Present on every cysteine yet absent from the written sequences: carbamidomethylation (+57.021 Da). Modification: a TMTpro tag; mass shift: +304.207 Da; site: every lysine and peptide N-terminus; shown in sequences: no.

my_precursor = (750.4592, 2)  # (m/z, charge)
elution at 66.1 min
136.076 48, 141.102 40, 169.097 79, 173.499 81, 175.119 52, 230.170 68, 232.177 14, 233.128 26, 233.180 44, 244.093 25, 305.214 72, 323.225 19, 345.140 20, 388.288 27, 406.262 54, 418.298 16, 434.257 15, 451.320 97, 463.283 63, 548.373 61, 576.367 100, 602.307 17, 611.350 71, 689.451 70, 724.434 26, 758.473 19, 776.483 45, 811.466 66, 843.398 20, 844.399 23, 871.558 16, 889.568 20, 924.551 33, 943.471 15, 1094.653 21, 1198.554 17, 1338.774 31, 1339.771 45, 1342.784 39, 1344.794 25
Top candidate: TGIISLCK
Est. probability: 99%
Modified residues: only the fixed ones | Precursor mass error: +0.0 ppm | Matched intensity: 51% | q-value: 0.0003 | Observed mass: 1498.904 Da | Residues whose order the peaks leave open: none
Fragment matches:
  451.320 y1
  611.350 y2
  724.434 y3
  811.466 y4
  924.551 y5
  1094.653 y7
  406.262 b1
  463.283 b2
  576.367 b3
  689.451 b4
  776.483 b5
  889.568 b6
  758.473 b5-H2O
  871.558 b6-H2O
  548.373 a3
  305.214 cleaved tag

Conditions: The sample material stems from Rattus norvegicus. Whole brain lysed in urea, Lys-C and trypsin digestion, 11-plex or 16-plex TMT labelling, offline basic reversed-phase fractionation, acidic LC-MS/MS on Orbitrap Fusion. Sample conditions: material: whole brain. For digestion, trypsin was used. Note that the data were acquired on Orbitrap Fusion with HCD fragmentation.